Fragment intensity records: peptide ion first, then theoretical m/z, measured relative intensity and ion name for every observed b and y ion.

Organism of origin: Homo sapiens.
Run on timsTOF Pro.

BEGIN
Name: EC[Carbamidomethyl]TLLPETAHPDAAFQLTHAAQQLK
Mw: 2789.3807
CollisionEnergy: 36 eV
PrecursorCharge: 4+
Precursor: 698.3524
#,mass/charge,rel_int %,Annotation
1,290.081,27,b(2)
2,388.255,23,y(3)
3,391.128,31,b(3)
4,504.212,23,b(4)
5,505.293,33,y(9)++
6,516.314,27,y(4)
7,587.351,63,y(5)
8,617.296,23,b(5)
9,642.857,28,y(11)++
10,658.388,42,y(6)
11,678.375,92,y(12)++
12,713.894,21,y(13)++
13,795.447,47,y(7)
14,819.934,100,y(15)++
15,888.463,75,y(16)++
16,891.412,15,b(16)++
17,896.495,19,y(8)
18,998.478,14,b(18)++
19,1009.579,34,y(9)
20,1087.553,29,y(20)++
21,1249.588,21,b(11)
END

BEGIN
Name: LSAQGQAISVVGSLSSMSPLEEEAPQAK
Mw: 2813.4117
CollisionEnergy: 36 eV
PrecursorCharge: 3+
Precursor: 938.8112
#,mass/charge,rel_int %,Annotation
1,346.208,43,y(3)
2,386.695,33,y(7)++
3,443.261,61,y(4)
4,457.241,40,b(5)
5,514.298,31,y(5)
6,556.285,70,y(10)++
7,585.299,48,b(6)
8,599.801,59,y(11)++
9,643.341,47,y(6)
10,656.336,100,b(7)
11,708.837,87,y(13)++
12,752.353,72,y(14)++
13,769.420,49,b(8)
14,772.384,40,y(7)
15,852.411,52,y(16)++
16,856.452,63,b(9)
17,901.426,47,y(8)
18,930.456,28,y(18)++
19,955.521,29,b(10)
20,979.991,42,y(19)++
21,1014.510,34,y(9)
22,1023.507,33,y(20)++
23,1054.589,33,b(11)
24,1111.563,19,y(10)
25,1111.611,41,b(12)
26,1115.567,30,y(22)++
27,1179.597,20,y(23)++
28,1198.595,24,y(11)
29,1198.643,20,b(13)
30,1311.727,50,b(14)
31,1329.635,29,y(12)
32,1398.759,20,b(15)
33,1503.700,6,y(14)
END

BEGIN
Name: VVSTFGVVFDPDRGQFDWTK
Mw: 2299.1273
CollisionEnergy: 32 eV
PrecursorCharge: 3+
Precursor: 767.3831
#,mass/charge,rel_int %,Annotation
1,387.224,58,b(4)
2,434.240,29,y(3)
3,591.314,29,b(6)
4,625.302,48,y(10)++
5,690.382,16,b(7)
6,756.349,64,y(12)++
7,805.884,87,y(13)++
8,855.418,55,y(14)++
9,883.928,44,y(15)++
10,957.463,76,y(16)++
11,1007.987,71,y(17)++
12,1037.516,29,y(8)
13,1051.503,100,y(18)++
14,1051.546,35,b(10)
END

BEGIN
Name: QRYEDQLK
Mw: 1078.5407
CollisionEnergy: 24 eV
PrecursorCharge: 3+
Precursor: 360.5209
#,mass/charge,rel_int %,Annotation
1,260.197,69,y(2)
2,285.167,46,b(2)
3,388.255,47,y(3)
4,476.248,93,y(7)++
5,503.282,100,y(4)
6,577.273,94,b(4)
7,632.325,77,y(5)
8,692.300,22,b(5)
END

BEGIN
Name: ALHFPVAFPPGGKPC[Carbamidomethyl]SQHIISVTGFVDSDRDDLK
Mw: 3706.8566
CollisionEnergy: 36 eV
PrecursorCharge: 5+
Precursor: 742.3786
#,mass/charge,rel_int %,Annotation
1,260.197,30,y(2)
2,322.187,55,b(3)
3,424.709,68,y(7)++
4,469.256,52,b(4)
5,490.251,34,y(4)
6,531.757,48,y(9)++
7,566.309,36,b(5)
8,605.291,21,y(10)++
9,633.802,28,y(11)++
10,665.377,45,b(6)
11,684.326,61,y(12)++
12,736.414,100,b(7)
13,761.379,50,y(6)
14,833.918,54,y(15)++
15,848.411,75,y(7)
16,883.482,39,b(8)
17,890.460,33,y(16)++
18,963.438,34,y(8)
19,964.983,79,b(18)++
20,980.535,33,b(9)
21,1062.506,36,y(9)
22,1066.535,40,y(19)++
23,1171.117,42,b(22)++
24,1195.076,31,y(21)++
25,1266.596,46,y(11)
26,1367.644,14,y(12)
27,1553.744,28,y(14)
END

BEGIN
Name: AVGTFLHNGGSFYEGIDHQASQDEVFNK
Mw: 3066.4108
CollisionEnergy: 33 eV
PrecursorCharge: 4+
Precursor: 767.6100
#,mass/charge,rel_int %,Annotation
1,261.156,57,y(2)
2,408.224,59,y(3)
3,476.250,55,b(5)
4,507.293,26,y(4)
5,589.334,47,b(6)
6,594.793,100,b(12)++
7,636.335,23,y(5)
8,651.807,32,y(11)++
9,676.325,28,b(13)++
10,740.846,34,b(14)++
11,751.362,26,y(6)
12,765.863,57,y(13)++
13,794.374,26,y(14)++
14,858.895,57,y(15)++
15,879.421,31,y(7)
16,940.427,29,y(16)++
17,954.479,14,b(10)
18,966.453,49,y(8)
19,1013.961,29,y(17)++
20,1037.490,32,y(9)
21,1041.511,12,b(11)
22,1165.548,4,y(10)
23,1188.580,25,b(12)
END

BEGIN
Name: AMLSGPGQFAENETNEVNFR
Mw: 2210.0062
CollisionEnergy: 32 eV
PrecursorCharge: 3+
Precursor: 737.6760
#,mass/charge,rel_int %,Annotation
1,316.169,37,b(3)
2,322.187,47,y(2)
3,403.201,44,b(4)
4,436.230,54,y(3)
5,440.220,32,y(7)++
6,460.222,42,b(5)
7,535.299,59,y(4)
8,557.275,57,b(6)
9,614.297,14,b(7)
10,664.341,44,y(5)
11,735.336,26,y(12)++
12,742.355,30,b(8)
13,778.384,67,y(6)
14,827.876,41,y(14)++
15,876.403,39,y(15)++
16,879.432,100,y(7)
17,889.424,41,b(9)
18,904.914,44,y(16)++
19,948.430,50,y(17)++
20,960.461,40,b(10)
21,1004.972,32,y(18)++
22,1008.474,4,y(8)
23,1089.503,14,b(11)
24,1122.517,27,y(9)
25,1251.560,5,y(10)
END

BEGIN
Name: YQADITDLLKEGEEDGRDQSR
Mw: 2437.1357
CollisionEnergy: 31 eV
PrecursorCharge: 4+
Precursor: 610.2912
#,mass/charge,rel_int %,Annotation
1,262.151,11,y(2)
2,292.129,27,b(2)
3,331.172,20,y(5)++
4,359.683,100,y(6)++
5,363.166,25,b(3)
6,390.210,36,y(3)
7,417.197,32,y(7)++
8,478.193,21,b(4)
9,481.718,26,y(8)++
10,505.237,15,y(4)
11,546.239,19,y(9)++
12,574.750,26,y(10)++
13,591.277,23,b(5)
14,639.271,64,y(11)++
15,703.319,28,y(12)++
16,718.359,15,y(6)
17,759.861,34,y(13)++
18,807.352,11,b(7)
19,816.403,61,y(14)++
20,833.386,10,y(7)
21,873.916,40,y(15)++
22,924.440,55,y(16)++
23,962.429,17,y(8)
24,980.982,13,y(17)++
25,1033.520,20,b(9)
26,1038.496,15,y(18)++
27,1074.014,12,y(19)++
28,1132.519,9,b(20)++
END

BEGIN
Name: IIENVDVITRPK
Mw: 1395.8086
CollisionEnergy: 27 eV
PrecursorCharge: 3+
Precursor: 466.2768
#,mass/charge,rel_int %,Annotation
1,356.218,26,b(3)
2,400.267,41,y(3)
3,414.751,21,y(7)++
4,464.285,42,y(8)++
5,470.261,25,b(4)
6,501.314,71,y(4)
7,521.306,45,y(9)++
8,585.828,52,y(10)++
9,614.398,100,y(5)
10,642.370,43,y(11)++
11,684.356,40,b(6)
12,713.467,43,y(6)
13,828.494,32,y(7)
14,927.562,25,y(8)
15,1041.605,23,y(9)
END

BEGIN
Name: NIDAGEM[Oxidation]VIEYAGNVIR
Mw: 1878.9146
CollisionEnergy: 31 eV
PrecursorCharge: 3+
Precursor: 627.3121
#,mass/charge,rel_int %,Annotation
1,288.203,79,y(2)
2,343.161,23,b(3)
3,387.271,61,y(3)
4,501.314,30,y(4)
5,558.336,88,y(5)
6,600.262,45,b(6)
7,629.373,58,y(6)
8,640.837,90,y(11)++
9,705.358,7,y(12)++
10,747.298,58,b(7)
11,792.436,100,y(7)
12,846.366,54,b(8)
13,921.479,28,y(8)
14,1034.563,16,y(9)
END

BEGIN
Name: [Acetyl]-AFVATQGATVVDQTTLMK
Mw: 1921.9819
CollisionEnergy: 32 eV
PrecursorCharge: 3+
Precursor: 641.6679
#,mass/charge,rel_int %,Annotation
1,261.123,61,b(2)
2,278.153,28,y(2)
3,360.192,79,b(3)
4,391.237,49,y(3)
5,418.713,40,y(7)++
6,431.229,33,b(4)
7,492.285,9,y(4)
8,532.277,15,b(5)
9,593.333,23,y(5)
10,632.334,38,y(12)++
11,660.335,15,b(6)
12,717.357,13,b(7)
13,721.391,100,y(6)
14,746.887,20,y(14)++
15,788.394,32,b(8)
16,836.418,100,y(7)
17,889.441,47,b(9)
18,935.487,32,y(8)
19,1034.555,11,y(9)
20,1135.603,16,y(10)
21,1263.661,5,y(12)
END